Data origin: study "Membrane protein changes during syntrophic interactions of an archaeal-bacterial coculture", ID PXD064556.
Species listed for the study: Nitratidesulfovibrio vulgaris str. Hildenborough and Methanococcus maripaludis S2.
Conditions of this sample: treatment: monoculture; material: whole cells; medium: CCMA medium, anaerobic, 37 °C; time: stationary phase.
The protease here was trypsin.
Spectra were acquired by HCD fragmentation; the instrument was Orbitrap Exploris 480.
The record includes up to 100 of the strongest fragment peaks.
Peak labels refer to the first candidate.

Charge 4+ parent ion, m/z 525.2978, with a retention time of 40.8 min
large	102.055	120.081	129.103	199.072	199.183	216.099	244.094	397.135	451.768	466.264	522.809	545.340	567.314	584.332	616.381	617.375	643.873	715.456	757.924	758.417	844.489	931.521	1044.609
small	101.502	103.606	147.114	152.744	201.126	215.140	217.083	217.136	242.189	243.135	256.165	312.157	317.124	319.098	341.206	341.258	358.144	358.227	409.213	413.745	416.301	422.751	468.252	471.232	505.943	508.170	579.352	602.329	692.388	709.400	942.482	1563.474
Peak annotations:
| m/z | ion |
|---|---|
| 102.055 | imm E |
| 199.072 | SE-H2O internal |
| 201.126 | IS internal |
| 216.099 | a2 |
| 217.083 | SE internal |
| 242.189 | LK internal |
| 243.135 | b4^2 |
| 244.094 | b2 |
| 341.206 | b6^2 |
| 341.258 | LKV internal |
| 358.144 | PME internal |
| 358.227 | y6^2 |
| 413.745 | y7-H2O^2 |
| 416.301 | y3 |
| 422.751 | y7^2 |
| 466.264 | y8^2 |
| 468.252 | b4-NH3 |
| 471.232 | PMEL internal |
| 522.809 | y9^2 |
| 545.340 | y4 |
| 567.314 | b5-NH3 |
| 579.352 | y10^2 |
| 584.332 | b5 |
| 616.381 | y5 |
| 643.873 | y11^2 |
| 709.400 | y12^2 |
| 715.456 | y6 |
| 757.924 | y13^2 |
| 844.489 | y7 |
| 931.521 | y8 |
| 1044.609 | y9 |
Best match: NELKVPMELISEVAELKR (near certain)
Mods: none; Elemental formula: C92H160N24O29S; From protein: Pyridoxal 5'-phosphate synthase subunit PdxS (pdxS, Q6M115); Position in protein: 192-209; Protein's organism: Methanococcus maripaludis; Measured neutral mass: 2097.162 Da